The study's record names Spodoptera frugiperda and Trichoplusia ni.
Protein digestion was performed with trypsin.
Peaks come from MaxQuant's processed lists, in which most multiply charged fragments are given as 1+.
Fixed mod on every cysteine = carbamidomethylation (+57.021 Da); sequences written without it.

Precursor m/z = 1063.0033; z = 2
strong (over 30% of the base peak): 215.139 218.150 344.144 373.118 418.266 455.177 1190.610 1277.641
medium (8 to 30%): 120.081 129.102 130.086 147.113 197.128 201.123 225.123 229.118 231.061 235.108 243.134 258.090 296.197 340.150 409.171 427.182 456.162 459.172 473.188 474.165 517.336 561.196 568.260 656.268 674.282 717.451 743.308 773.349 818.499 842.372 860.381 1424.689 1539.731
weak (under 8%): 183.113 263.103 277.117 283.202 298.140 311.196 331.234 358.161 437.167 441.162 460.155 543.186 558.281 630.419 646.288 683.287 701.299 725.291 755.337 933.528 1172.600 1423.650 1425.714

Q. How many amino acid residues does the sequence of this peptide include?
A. 19 residues long.

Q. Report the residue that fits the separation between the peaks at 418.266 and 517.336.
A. The interval measures 99.070 and matches valine (V), residue mass 99.068.

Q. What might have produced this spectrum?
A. EIDDLDFSPCDTSLVSIAK, 99%

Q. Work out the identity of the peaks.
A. [(147.113, "y1"), (218.150, "y2"), (331.234, "y3"), (418.266, "y4"), (517.336, "y5"), (630.419, "y6"), (717.451, "y7"), (818.499, "y8"), (933.528, "y9"), (1190.610, "y11"), (1277.641, "y12"), (1539.731, "y14"), (243.134, "b2"), (358.161, "b3"), (473.188, "b4"), (701.299, "b6"), (129.102, "y1-H2O"), (130.086, "y1-NH3"), (201.123, "y2-NH3"), (1172.600, "y11-H2O"), (225.123, "b2-H2O"), (340.150, "b3-H2O"), (455.177, "b4-H2O"), (568.260, "b5-H2O"), (683.287, "b6-H2O"), (215.139, "a2"), (229.118, "int ID"), (231.061, "int DD"), (235.108, "int FS"), (258.090, "int PC"), (263.103, "int DF"), (344.144, "int IDD"), (373.118, "int PCD"), (459.172, "int DDLD"), (460.155, "int SPCD"), (474.165, "int PCDT"), (561.196, "int PCDTS"), (674.282, "int PCDTSL"), (120.081, "imm. F")]